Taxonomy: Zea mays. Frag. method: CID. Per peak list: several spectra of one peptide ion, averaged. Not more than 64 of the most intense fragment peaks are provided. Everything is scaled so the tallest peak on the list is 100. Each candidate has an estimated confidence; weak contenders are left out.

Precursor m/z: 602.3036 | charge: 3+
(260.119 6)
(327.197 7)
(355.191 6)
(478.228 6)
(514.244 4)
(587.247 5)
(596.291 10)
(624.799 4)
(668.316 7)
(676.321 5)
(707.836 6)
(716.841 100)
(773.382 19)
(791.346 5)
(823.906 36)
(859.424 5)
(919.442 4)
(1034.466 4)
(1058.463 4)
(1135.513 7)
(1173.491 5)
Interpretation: SATLPSITDKDWDDIK (99%)
PTMs: none; Molecular formula: C79H125N19O29; Matched intensity: 89%; Backbone bonds with an ion: 11 of 15; Stretches of unproven order: W12-K16
Identified fragments: 716.84 y12++, 823.91 y14++, 773.38 y13++, 596.29 prec-H2O+++, 668.32 y11++, 1135.51 y9+, 260.12 b3+, 355.19 b4-H2O+, 707.84 y12-H2O++, 676.32 y5+, 791.35 y6+, 859.42 y15++, 624.80 y10++, 1034.47 y8+, 919.44 y7+, 514.24 int PSITD